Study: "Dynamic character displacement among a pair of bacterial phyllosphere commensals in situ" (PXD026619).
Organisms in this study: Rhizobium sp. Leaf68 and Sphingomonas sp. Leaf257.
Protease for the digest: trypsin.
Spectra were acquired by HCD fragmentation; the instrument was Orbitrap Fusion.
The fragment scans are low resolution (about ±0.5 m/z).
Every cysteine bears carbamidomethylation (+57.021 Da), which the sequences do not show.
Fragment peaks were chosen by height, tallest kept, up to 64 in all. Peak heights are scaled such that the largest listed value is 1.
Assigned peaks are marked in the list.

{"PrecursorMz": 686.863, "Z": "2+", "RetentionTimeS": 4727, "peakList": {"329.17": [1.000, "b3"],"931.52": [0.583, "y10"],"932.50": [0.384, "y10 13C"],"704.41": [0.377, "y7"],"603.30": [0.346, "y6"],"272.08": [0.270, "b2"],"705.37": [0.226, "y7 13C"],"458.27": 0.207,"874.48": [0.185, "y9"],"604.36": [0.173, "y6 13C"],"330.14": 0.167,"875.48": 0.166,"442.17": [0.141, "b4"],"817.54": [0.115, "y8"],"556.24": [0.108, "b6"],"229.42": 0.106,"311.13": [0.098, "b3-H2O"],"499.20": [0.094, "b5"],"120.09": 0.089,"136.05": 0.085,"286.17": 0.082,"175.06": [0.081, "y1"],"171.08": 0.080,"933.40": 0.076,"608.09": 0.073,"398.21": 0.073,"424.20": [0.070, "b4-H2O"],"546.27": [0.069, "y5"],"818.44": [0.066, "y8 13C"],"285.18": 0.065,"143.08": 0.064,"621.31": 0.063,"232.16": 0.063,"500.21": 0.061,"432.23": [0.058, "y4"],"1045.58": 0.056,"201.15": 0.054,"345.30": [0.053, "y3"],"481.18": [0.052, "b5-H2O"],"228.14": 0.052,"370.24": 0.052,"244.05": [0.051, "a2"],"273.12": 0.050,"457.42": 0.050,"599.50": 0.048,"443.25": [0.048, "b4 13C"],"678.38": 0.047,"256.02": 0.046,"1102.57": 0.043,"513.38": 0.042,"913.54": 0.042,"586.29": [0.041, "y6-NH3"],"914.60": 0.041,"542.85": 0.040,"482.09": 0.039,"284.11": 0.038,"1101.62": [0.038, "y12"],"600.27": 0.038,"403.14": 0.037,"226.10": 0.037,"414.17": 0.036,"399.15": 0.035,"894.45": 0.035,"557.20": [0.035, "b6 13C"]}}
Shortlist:
1. (carb)-DIGLGGLTGNSGLR (fair, 80%)
2. something unlisted (speculative, 20%)
Precursor neutral mass: 1371.711 Da